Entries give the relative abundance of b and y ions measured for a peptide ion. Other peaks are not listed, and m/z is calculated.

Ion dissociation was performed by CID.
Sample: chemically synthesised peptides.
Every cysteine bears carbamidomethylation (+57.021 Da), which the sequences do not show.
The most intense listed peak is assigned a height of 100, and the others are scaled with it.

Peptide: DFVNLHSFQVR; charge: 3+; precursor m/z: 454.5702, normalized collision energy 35
(175.119 | 7.8) y1
(201.627 | 0.4) y3^2+
(263.103 | 71.5) b2
(274.187 | 1.7) y2
(275.161 | 0.5) y4^2+
(318.677 | 1.8) y5^2+
(362.171 | 13.1) b3
(363.682 | 1.4) b6^2+
(387.206 | 15.1) y6^2+
(402.246 | 5.4) y3
(443.748 | 27.5) y7^2+
(476.214 | 2.1) b4
(480.732 | 0.7) b8^2+
(500.770 | 100.0) y8^2+
(544.762 | 0.5) b9^2+
(589.298 | 1.1) b5
(594.296 | 0.3) b10^2+
(623.838 | 2.8) y10^2+
(636.346 | 3.8) y5
(726.357 | 0.2) b6
(773.405 | 1.1) y6
(886.489 | 0.1) y7

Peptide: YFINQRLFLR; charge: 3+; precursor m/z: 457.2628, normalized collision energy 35
(175.119 | 0.2) y1
(218.139 | 0.1) y3^2+
(274.681 | 0.1) y4^2+
(288.203 | 0.2) y2
(311.139 | 10.7) b2
(352.732 | 0.6) y5^2+
(411.716 | 0.5) b6^2+
(416.761 | 1.8) y6^2+
(424.223 | 1.0) b3
(435.271 | 1.3) y3
(468.259 | 0.1) b7^2+
(473.783 | 9.2) y7^2+
(530.325 | 100.0) y8^2+
(538.266 | 0.3) b4
(541.793 | 0.1) b8^2+
(548.355 | 0.6) y4
(598.335 | 0.1) b9^2+
(603.859 | 11.9) y9^2+
(666.325 | 0.2) b5
(822.426 | 0.1) b6
(935.510 | 0.1) b7

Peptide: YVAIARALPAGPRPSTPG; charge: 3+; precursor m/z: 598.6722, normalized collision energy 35
(173.092 | 2.9) y2
(263.139 | 5.1) b2
(274.140 | 0.2) y3
(334.176 | 1.3) b3
(356.193 | 1.3) y7^2+
(361.172 | 0.1) y4
(373.221 | 1.2) b7^2+
(384.704 | 0.4) y8^2+
(420.222 | 0.2) y9^2+
(429.763 | 8.1) b8^2+
(447.260 | 0.9) b4
(458.225 | 0.6) y5
(468.749 | 24.8) y10^2+
(478.290 | 1.9) b9^2+
(513.808 | 2.5) b10^2+
(518.297 | 0.3) b5
(525.291 | 1.2) y11^2+
(542.319 | 10.7) b11^2+
(560.809 | 0.4) y12^2+
(590.846 | 0.1) b12^2+
(614.326 | 0.1) y6
(638.860 | 0.8) y13^2+
(668.896 | 1.0) b13^2+
(674.378 | 6.1) y14^2+
(674.398 | 6.1) b6
(711.378 | 7.4) y7
(730.920 | 2.6) y15^2+
(745.436 | 3.4) b7
(760.938 | 0.8) b15^2+
(766.439 | 51.9) y16^2+
(768.400 | 4.6) y8
(811.462 | 100.0) b16^2+
(815.973 | 0.5) y17^2+
(839.437 | 1.1) y9
(858.520 | 11.4) b8
(936.490 | 10.2) y10
(955.572 | 0.1) b9
(1026.609 | 0.4) b10
(1049.574 | 0.1) y11
(1083.631 | 0.7) b11

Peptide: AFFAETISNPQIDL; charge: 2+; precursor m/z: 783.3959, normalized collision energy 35
(219.113 | 0.1) b2
(247.129 | 4.2) y2
(360.213 | 2.7) y3
(366.181 | 3.5) b3
(437.218 | 4.6) b4
(488.271 | 1.4) y4
(566.261 | 21.3) b5
(585.324 | 100.0) y5
(667.309 | 17.9) b6
(699.367 | 21.3) y6
(780.393 | 0.1) b7
(786.399 | 0.3) y7
(867.425 | 14.3) b8
(899.483 | 16.2) y8
(981.468 | 44.9) b9
(1000.531 | 32.9) y9
(1078.520 | 1.3) b10
(1129.573 | 4.5) y10
(1200.611 | 4.5) y11
(1206.579 | 8.0) b11
(1319.663 | 19.5) b12
(1347.679 | 0.3) y12
(1434.690 | 2.0) b13

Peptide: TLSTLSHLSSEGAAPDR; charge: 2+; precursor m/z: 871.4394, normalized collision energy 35
(290.146 | 0.6) y2
(302.171 | 0.9) b3
(387.199 | 16.9) y3
(403.219 | 3.5) b4
(427.243 | 0.9) b8^2+
(445.204 | 0.5) y9^2+
(458.236 | 11.8) y4
(514.275 | 1.4) b10^2+
(516.303 | 2.0) b5
(529.273 | 3.8) y5
(570.276 | 7.7) y11^2+
(586.294 | 26.2) y6
(603.335 | 2.0) b6
(607.307 | 1.4) b12^2+
(613.792 | 6.8) y12^2+
(670.334 | 4.4) y13^2+
(678.344 | 1.6) b14^2+
(715.337 | 11.0) y7
(720.857 | 11.6) y14^2+
(740.394 | 12.6) b7
(764.374 | 45.2) y15^2+
(784.384 | 2.1) b16^2+
(802.369 | 23.3) y8
(820.916 | 5.4) y16^2+
(853.478 | 100.0) b8
(889.401 | 63.4) y9
(940.510 | 11.7) b9
(1002.485 | 46.0) y10
(1027.542 | 5.6) b10
(1139.544 | 43.8) y11
(1156.584 | 10.4) b11
(1213.606 | 3.1) b12
(1226.576 | 47.4) y12
(1284.643 | 13.3) b13
(1339.660 | 6.3) y13
(1355.680 | 23.8) b14
(1440.708 | 2.2) y14
(1452.733 | 1.4) b15
(1527.740 | 3.4) y15
(1567.760 | 10.2) b16

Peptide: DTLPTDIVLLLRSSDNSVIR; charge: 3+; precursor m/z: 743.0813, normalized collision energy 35
(217.082 | 19.1) b2
(288.203 | 5.1) y2
(330.166 | 74.4) b3
(352.190 | 3.3) y6^2+
(387.271 | 5.0) y3
(395.706 | 3.5) y7^2+
(427.219 | 15.5) b4
(439.222 | 41.5) y8^2+
(474.303 | 7.0) y4
(517.273 | 73.3) y9^2+
(528.266 | 13.4) b5
(573.815 | 67.5) y10^2+
(588.346 | 35.1) y5
(630.357 | 62.2) y11^2+
(643.293 | 15.8) b6
(675.903 | 22.3) b12^2+
(686.899 | 92.5) y12^2+
(703.373 | 18.8) y6
(719.419 | 28.0) b13^2+
(736.433 | 45.8) y13^2+
(756.377 | 7.5) b7
(762.935 | 4.6) b14^2+
(790.405 | 19.6) y7
(792.975 | 51.9) y14^2+
(820.449 | 4.1) b15^2+
(850.489 | 67.6) y15^2+
(855.446 | 5.6) b8
(877.437 | 95.1) y8
(877.470 | 95.1) b16^2+
(901.013 | 100.0) y16^2+
(968.530 | 29.5) b9
(970.520 | 14.3) b18^2+
(1033.538 | 11.5) y9
(1056.605 | 7.5) y19^2+
(1081.614 | 9.5) b10
(1146.623 | 2.4) y10
(1194.698 | 5.8) b11
(1259.707 | 0.6) y11
(1350.799 | 2.3) b12
(1372.791 | 0.4) y12
(1584.943 | 0.4) y14

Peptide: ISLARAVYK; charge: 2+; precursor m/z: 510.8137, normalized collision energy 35
(147.113 | 4.5) y1
(201.123 | 8.3) b2
(271.176 | 0.2) b5^2+
(310.176 | 42.1) y2
(314.207 | 1.1) b3
(354.214 | 1.6) y6^2+
(356.229 | 0.9) b7^2+
(385.245 | 0.8) b4
(409.245 | 4.0) y3
(410.756 | 29.4) y7^2+
(437.761 | 0.5) b8^2+
(454.272 | 54.9) y8^2+
(480.282 | 5.6) y4
(541.346 | 6.4) b5
(612.383 | 5.8) b6
(636.383 | 8.1) y5
(707.420 | 27.2) y6
(711.451 | 100.0) b7
(820.504 | 33.8) y7
(874.515 | 85.3) b8
(907.536 | 23.2) y8